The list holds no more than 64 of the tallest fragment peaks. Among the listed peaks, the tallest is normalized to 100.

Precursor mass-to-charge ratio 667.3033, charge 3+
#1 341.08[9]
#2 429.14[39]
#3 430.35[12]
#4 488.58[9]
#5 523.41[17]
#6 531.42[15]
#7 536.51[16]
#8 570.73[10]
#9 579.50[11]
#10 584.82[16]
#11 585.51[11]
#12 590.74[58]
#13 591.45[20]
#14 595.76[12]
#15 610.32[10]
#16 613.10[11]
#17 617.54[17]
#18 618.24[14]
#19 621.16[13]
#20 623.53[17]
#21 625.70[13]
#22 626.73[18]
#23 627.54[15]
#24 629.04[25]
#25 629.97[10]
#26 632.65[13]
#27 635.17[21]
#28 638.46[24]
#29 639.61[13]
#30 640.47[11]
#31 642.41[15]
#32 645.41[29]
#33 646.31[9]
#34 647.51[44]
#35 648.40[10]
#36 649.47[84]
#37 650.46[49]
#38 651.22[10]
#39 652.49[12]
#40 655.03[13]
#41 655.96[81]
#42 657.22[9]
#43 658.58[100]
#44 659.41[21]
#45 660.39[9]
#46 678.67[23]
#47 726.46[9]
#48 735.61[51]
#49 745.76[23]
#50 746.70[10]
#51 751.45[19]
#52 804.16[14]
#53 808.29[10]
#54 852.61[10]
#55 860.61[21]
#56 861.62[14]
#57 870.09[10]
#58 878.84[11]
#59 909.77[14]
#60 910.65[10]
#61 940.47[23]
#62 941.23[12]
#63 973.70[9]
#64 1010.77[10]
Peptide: DDYHNPTFTGTIDHGGPR
Estimated probability: 99%
Mass error: +3.0 ppm
Share of listed intensity explained: 25%
Bond coverage: 11 of 17
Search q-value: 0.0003
Measured neutral mass: 1998.888 Da
Marked peaks:
523.41 → y5
638.46 → y6
751.45 → y7
852.61 → y8
1010.77 → y10
579.50 → y11²⁺
678.67 → y13²⁺
735.61 → y14²⁺
804.16 → y15²⁺
590.74 → y16³⁺
531.42 → b4
645.41 → b5
625.70 → b11²⁺
808.29 → b14²⁺
639.61 → y6 13C
646.31 → b5 13C

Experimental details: Sample organism: Selaginella moellendorffii. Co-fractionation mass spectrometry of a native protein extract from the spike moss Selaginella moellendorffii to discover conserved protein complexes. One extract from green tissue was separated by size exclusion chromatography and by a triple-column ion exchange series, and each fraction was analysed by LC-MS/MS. The sample: run type: fraction series; material: green tissue; extract: native protein extract, size exclusion chromatography; fraction: SEC fraction 06. Digestion: trypsin. The peptides were measured on Orbitrap Fusion Lumos. Fragment tolerance: 0.5 m/z.